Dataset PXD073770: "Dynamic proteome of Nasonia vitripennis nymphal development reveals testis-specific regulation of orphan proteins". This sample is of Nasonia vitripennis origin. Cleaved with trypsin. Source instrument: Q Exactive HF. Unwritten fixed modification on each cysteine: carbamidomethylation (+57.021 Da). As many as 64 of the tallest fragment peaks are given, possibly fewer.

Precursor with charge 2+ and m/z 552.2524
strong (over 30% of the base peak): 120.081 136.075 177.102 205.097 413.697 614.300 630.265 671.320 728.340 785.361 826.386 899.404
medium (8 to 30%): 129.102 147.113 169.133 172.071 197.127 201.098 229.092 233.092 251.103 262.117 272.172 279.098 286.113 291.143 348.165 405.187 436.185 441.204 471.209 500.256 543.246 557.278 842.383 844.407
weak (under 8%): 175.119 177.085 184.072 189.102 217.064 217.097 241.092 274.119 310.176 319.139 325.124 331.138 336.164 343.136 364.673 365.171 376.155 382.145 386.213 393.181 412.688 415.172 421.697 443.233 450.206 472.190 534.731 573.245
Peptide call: GFGGGGGGGGGNPR 99%
PTMs: none
Molecular formula: C44H66N18O16
Calculated monoisotopic mass: 1102.4904 Da
Precursor error: -0.2 ppm
Explained intensity: 54%
Bonds covered: 12 of 13
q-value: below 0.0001
Order not shown by the fragments: G1-F2
Assigned peaks: [(175.119, "y_1+"), (272.172, "y_2+"), (386.213, "y_3+"), (443.233, "y_4+"), (500.256, "y_5+"), (557.278, "y_6+"), (614.300, "y_7+"), (671.320, "y_8+"), (336.164, "y_8++"), (728.340, "y_9+"), (364.673, "y_9++"), (785.361, "y_10+"), (393.181, "y_10++"), (842.383, "y_11+"), (421.697, "y_11++"), (899.404, "y_12+"), (450.206, "y_12++"), (205.097, "b_2+"), (262.117, "b_3+"), (319.139, "b_4+"), (415.172, "b_6-H2O+"), (472.190, "b_7-H2O+"), (177.102, "a_2+"), (291.143, "a_4+"), (543.246, "prec-H2O++"), (172.071, "GN internal"), (229.092, "GGN internal"), (286.113, "GGGN internal"), (120.081, "imm F")]